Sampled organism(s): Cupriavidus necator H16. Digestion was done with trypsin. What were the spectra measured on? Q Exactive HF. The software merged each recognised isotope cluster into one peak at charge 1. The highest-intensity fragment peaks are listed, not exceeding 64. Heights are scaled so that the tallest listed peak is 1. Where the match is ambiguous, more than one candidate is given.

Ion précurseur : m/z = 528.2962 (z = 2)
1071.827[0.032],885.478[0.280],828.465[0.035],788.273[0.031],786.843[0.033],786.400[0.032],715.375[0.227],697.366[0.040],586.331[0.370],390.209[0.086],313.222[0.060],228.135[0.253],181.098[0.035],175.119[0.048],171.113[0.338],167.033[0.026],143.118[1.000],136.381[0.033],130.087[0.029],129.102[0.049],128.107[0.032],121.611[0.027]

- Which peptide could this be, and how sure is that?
  AVGIEPVGGTR (0.99)

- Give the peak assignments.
  143.118 a2, 586.331 y6, 171.113 b2, 885.478 y9, 228.135 b3, 715.375 y7, 390.209 y4, 175.119 y1, 697.366 y7-H2O, 828.465 y8